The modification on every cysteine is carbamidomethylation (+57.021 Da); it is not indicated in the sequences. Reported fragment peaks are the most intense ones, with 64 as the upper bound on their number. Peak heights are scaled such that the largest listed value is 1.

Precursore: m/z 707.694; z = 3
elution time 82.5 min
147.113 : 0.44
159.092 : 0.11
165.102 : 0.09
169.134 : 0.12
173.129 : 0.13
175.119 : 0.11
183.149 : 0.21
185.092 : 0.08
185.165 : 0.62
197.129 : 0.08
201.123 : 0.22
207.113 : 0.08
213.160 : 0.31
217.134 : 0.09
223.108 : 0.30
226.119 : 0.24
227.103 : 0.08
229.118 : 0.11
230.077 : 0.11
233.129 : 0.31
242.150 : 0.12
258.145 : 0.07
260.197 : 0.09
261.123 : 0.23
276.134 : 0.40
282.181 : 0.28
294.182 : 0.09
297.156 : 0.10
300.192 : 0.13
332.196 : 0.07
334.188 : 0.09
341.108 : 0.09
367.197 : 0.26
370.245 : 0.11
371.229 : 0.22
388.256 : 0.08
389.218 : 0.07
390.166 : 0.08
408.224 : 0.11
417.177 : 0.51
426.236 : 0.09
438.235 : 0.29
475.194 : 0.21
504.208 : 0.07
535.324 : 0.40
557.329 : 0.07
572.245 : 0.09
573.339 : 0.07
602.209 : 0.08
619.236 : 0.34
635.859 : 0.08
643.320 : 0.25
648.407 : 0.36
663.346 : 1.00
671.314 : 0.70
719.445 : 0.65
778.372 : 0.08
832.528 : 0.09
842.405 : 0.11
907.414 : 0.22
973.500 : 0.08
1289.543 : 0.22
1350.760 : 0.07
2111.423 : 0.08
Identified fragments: 147.113 is y1+, 260.197 is y2+, 388.256 is y3+, 535.324 is y4+, 648.407 is y5+, 719.445 is y6+, 832.528 is y7+, 475.194 is b4+, 572.245 is b5+, 671.314 is b6+, 1289.543 is b11+, 370.245 is y3-H2O+, 371.229 is y3-NH3+, 223.108 is a2+, 643.320 is a6+, 294.182 is PVP internal, 332.196 is ALF internal, 334.188 is HPV internal, 389.218 is LFQ internal, 390.166 is PYE internal, 504.208 is PYEN internal, 619.236 is PYEND internal
Sequence: SYSHPVPYENDIALFQLK
Confidence: 0.99
Molecular formula: C99H145N23O29
Calculated mass: 2120.0579 Da
Bonds covered: 10 of 17
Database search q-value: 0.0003
Neutral mass: 2120.060 Da

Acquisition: Proteins were cut into peptides with trypsin. Run on Q Exactive.